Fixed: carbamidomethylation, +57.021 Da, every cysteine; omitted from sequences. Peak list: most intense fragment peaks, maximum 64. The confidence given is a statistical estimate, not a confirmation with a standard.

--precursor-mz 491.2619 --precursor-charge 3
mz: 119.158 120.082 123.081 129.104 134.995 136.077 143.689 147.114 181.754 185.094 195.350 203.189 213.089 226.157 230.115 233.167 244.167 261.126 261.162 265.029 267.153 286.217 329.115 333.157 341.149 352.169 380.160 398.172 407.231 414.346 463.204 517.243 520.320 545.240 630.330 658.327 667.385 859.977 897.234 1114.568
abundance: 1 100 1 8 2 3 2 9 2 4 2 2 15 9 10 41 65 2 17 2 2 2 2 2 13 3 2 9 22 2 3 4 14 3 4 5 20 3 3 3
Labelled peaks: {"147.114": "y1 +K", "244.167": "y2 +P", "407.231": "y3 +Y", "520.320": "y4 +L", "667.385": "y5 +F", "1114.568": "y9", "261.162": "b2 +FL", "658.327": "b6", "129.104": "y1-H2O", "226.157": "y2-H2O", "233.167": "a2", "630.330": "a6", "185.094": "int PD-CO", "213.089": "int PD", "261.126": "int YP", "333.157": "int QGF", "341.149": "int PDQ", "352.169": "int GFF", "398.172": "int PDQG", "545.240": "int PDQGF", "120.082": "immonium F", "136.077": "immonium Y"}
Proposed sequence: FLPDQGFFLYPK (firm, 99%)
Monoisotopic mass: 1470.7547 Da | Error: +6.2 ppm | Bonds covered: 8 of 11 | Source protein: Growth/differentiation factor 3 (GDF3, Q9NR23) | Position in protein: 85-96 | Protein's organism: Homo sapiens | Order not shown by the fragments: F1-L2, D4-G6

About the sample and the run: Taxonomy: Homo sapiens. Protein digestion was performed with trypsin. Note that fragmentation was by HCD.